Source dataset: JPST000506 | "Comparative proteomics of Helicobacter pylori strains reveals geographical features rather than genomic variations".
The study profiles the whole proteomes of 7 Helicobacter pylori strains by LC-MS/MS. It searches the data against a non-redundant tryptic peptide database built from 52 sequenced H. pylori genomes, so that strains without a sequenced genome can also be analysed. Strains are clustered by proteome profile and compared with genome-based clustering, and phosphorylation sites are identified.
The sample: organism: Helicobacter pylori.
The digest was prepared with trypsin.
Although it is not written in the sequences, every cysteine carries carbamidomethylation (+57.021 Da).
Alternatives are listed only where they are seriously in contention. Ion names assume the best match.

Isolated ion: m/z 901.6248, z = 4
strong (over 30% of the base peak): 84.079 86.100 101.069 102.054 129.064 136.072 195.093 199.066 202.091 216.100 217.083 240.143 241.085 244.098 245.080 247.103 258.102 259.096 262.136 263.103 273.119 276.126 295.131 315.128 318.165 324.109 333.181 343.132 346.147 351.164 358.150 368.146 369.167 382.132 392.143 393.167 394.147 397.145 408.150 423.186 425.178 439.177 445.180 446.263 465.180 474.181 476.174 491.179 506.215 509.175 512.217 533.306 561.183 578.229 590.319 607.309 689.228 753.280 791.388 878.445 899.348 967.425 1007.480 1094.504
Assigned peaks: y2 +DK at 262.136, y3 +A at 333.181, y4 +L at 446.263, y5 +S at 533.306, y6 +G at 590.319, y8 +SN at 791.388, y9 +S at 878.445, y10 +E at 1007.480, y11 +S at 1094.504, b2 +TN at 216.100, b7 at 899.348, b3-NH3 at 346.147, b6-NH3 at 753.280, internal FDE at 392.143, internal DEY at 408.150, imm K-NH3 at 84.079, imm L/I at 86.100, imm Q at 101.069, imm E at 102.054
Candidates, best first: {"TNFDEYESEETQTQM[Oxidation]DSGGNETSESSNGSLADK": "leaning, 75%", "TNFDEYESEETQTQM[Oxidation]NSGGNETSESSNGSLADK isolated at M+1": "doubtful, 15%"}
Observed mass: 3602.470 Da